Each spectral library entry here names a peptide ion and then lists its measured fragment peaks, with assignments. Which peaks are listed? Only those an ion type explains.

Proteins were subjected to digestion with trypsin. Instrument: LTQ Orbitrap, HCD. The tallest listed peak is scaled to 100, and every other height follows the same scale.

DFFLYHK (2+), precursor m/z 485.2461
235.108  100.0% [a_2]; 120.081  61.8% [Imm-F]
707.388  33.5% [y_5]; 284.172  25.1% [y_2]
263.103  19.0% [b_2]; 560.319  17.8% [y_4]
447.236  16.3% [y_3]; 301.130  12.1% [int. YH]
266.161  11.9% [y_2-H2O]; 129.102  11.4% [y_1-H2O]
147.113  10.0% [y_1]; 136.076  6.2% [Imm-Y]
130.086  6.0% [y_1-NH3]; 414.214  5.4% [int. LYH]
233.165  4.8% [int. FL-CO]; 354.200  4.4% [y_5^2]
267.148  4.3% [y_2-NH3]; 410.171  4.2% [b_3]
273.135  4.0% [int. YH-CO]; 261.159  3.3% [int. FL]
427.732  2.9% [y_6^2]; 542.308  1.8% [y_4-H2O]
295.143  1.7% [int. FF]; 429.224  1.6% [y_3-H2O]
245.091  1.6% [b_2-H2O]
Match probability: 99%

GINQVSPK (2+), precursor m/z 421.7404
143.118  100.0% [a_2]; 672.367  46.6% [y_6]
331.198  23.0% [y_3]; 244.165  19.7% [y_2]
171.113  13.2% [b_2]; 243.108  12.4% [int. NQ]
655.342  11.3% [y_6-NH3]; 129.102  9.9% [y_1-H2O]
147.113  8.9% [y_1]; 430.268  8.9% [y_4]
558.326  6.4% [y_5]; 429.209  6.0% [int. NQVS]
342.175  5.1% [int. NQV]; 130.086  4.7% [y_1-NH3]
226.155  3.8% [y_2-H2O]; 541.298  3.6% [y_5-NH3]
285.155  2.2% [b_3]; 228.134  1.7% [int. IN]
412.254  1.6% [y_4-H2O]; 540.319  1.5% [y_5-H2O]
336.687  1.4% [y_6^2]; 185.093  1.4% [int. SP]
654.355  1.4% [y_6-H2O]
Match probability: 99%

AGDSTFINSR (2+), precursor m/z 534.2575
636.348  100.0% [y_5]; 120.081  93.5% [Imm-F]
824.420  89.3% [y_7]; 129.066  63.2% [b_2]
489.280  56.0% [y_4]; 175.119  55.2% [y_1]
737.393  51.9% [y_6]; 244.093  42.8% [b_3]
525.257  36.4% [p-H2O^2]; 376.195  34.8% [y_3]
939.454  28.5% [y_8]; 216.098  24.0% [a_3]
158.092  23.7% [y_1-NH3]; 226.082  15.5% [b_3-H2O]
Match probability: 99%

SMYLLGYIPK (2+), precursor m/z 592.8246
136.076  100.0% [Imm-Y]; 244.165  58.8% [y_2]
191.085  47.7% [a_2]; 129.102  38.2% [y_1-H2O]
219.080  36.1% [b_2]; 966.560  33.2% [y_8]
690.424  30.1% [y_6]; 147.113  28.8% [y_1]
284.198  28.8% [int. LLG]; 577.340  26.4% [y_5]
382.143  21.3% [b_3]; 334.175  18.4% [int. LGY]
803.505  17.1% [y_7]; 357.250  11.4% [y_3]
Match probability: 99%